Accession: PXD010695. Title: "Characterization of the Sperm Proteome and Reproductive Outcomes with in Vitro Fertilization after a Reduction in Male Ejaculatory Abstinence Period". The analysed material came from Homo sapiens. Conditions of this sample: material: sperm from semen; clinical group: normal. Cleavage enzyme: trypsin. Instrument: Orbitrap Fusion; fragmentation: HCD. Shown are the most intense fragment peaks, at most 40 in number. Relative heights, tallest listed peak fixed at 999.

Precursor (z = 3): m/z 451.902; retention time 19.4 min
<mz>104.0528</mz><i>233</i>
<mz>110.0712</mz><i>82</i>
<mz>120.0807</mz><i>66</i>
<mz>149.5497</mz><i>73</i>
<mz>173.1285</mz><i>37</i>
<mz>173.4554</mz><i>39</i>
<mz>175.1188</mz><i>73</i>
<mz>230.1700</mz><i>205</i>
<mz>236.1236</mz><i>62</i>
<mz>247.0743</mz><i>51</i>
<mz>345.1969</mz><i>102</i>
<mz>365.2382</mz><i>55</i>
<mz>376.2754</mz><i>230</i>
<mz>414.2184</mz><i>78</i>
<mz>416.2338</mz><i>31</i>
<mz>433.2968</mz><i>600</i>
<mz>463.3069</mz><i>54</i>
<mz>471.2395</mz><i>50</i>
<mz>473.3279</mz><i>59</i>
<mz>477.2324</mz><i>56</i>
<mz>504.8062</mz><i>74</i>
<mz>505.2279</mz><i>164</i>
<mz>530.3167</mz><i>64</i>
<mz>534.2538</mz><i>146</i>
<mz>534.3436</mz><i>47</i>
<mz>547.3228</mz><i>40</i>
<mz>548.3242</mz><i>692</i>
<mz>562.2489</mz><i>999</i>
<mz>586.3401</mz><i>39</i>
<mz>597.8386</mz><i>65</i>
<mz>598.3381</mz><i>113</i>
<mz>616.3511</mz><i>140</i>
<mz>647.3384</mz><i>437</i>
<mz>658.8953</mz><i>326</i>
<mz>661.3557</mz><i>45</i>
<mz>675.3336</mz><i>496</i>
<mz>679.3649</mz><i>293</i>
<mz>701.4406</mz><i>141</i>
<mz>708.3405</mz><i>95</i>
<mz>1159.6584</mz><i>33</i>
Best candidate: [TMT6plex]-DC[Carbamidomethyl]GIMDGK[TMT6plex]
Estimated confidence: high, 99%
Chemical formula: C50[13C]8H98N12[15N]2O18S2; Bonds covered: 7 of 7; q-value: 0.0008; Species: Homo sapiens; Residues the ladder does not order: none
Peak assignments:
m/z 562.25: b3
m/z 548.32: y3
m/z 433.30: y2
m/z 675.33: b4
m/z 647.34: a4
m/z 679.36: y4
m/z 104.05: imm. M
m/z 376.28: y1
m/z 230.17: tag ion
m/z 505.23: b2
m/z 534.25: a3
m/z 345.20: b1
m/z 530.32: y3-H2O
m/z 477.23: a2
m/z 247.07: int(MD)
m/z 661.36: y4-H2O
m/z 416.23: y6-H2O²⁺